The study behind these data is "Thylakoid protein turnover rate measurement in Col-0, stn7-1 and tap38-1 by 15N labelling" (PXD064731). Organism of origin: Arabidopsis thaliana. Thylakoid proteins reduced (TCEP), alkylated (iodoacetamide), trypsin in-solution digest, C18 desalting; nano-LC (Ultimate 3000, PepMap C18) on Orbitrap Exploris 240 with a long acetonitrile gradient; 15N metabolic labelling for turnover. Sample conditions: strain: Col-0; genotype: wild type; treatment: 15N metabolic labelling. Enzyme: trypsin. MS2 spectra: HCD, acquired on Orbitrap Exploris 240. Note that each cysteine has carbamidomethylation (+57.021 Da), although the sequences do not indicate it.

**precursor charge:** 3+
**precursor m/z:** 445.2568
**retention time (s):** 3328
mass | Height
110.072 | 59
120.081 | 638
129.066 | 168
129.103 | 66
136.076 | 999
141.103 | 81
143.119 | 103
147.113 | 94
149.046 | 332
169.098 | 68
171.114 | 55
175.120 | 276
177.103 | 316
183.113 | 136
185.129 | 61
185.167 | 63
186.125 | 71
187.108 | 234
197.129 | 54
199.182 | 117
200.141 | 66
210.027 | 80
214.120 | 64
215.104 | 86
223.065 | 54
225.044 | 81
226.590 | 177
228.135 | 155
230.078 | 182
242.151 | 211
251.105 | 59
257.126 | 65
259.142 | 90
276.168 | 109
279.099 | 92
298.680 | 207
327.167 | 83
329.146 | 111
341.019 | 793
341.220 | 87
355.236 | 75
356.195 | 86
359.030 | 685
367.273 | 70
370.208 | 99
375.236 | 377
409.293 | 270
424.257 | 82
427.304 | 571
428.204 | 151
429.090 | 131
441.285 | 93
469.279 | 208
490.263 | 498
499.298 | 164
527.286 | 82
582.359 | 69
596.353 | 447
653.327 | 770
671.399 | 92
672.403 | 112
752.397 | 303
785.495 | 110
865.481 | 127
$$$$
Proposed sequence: GAVGALLVYDVTR
Confidence: 0.70
Runners-up: GAVGALLVYDISR, 0.30
The evidence is split between these peptides.
Ions assigned, taking the likeliest candidate:
175.120,y1
276.168,y2
375.236,y3
490.263,y4
653.327,y5
327.167,y5 2+
752.397,y6
865.481,y7
129.066,b2
228.135,b3
356.195,b5
469.279,b6
582.359,b7
259.142,y2-NH3
200.141,a3
441.285,a6
242.151,internal GAL
341.220,internal VGAL
355.236,internal GALL
136.076,Imm-Y